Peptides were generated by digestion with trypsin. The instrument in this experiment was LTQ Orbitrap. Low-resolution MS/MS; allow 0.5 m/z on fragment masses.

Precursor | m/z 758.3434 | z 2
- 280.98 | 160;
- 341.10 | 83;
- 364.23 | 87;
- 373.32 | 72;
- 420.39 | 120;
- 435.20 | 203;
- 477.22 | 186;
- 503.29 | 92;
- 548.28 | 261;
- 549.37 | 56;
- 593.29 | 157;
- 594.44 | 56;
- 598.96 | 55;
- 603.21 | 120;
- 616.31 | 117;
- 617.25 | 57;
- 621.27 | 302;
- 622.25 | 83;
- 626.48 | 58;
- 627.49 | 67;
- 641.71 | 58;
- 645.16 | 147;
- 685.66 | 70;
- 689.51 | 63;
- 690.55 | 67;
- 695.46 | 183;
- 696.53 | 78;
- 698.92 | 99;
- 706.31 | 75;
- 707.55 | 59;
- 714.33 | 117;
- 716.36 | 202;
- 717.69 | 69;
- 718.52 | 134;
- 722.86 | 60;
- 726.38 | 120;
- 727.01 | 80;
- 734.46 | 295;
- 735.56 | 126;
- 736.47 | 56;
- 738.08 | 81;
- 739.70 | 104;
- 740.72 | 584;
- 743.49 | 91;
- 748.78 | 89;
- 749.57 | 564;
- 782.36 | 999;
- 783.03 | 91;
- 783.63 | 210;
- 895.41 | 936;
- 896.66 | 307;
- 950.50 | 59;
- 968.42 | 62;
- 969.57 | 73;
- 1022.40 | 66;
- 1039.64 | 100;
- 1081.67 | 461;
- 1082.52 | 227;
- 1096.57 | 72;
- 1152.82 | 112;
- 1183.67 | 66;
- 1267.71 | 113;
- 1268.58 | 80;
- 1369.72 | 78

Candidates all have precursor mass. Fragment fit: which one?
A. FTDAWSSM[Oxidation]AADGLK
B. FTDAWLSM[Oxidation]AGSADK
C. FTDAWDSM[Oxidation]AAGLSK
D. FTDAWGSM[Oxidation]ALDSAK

The peptide is FTDAWLSM[Oxidation]AGSADK (B). Matches among the b and y ions: 9 for A, 18 for B, 9 for C and 10 for D.

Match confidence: high
Interpreted peaks: b3 364.23, y4 420.39, b4 435.20, y5 477.22, y6 548.28, y6 isotope 549.37, a5 593.29, b5-H2O 603.21, b5 621.27, b5 isotope 622.25, y7 695.46, y7 isotope 696.53, a6 706.31, b6-H2O 716.36, b6 734.46, b6 isotope 735.56, prec-H2O++ 749.57, y8 782.36, y9 895.41, b8-H2O 950.50, b8 968.42, y10 1081.67, y10 isotope 1082.52, b10 1096.57, b11 1183.67, y12 1267.71, y12 isotope 1268.58, b13 1369.72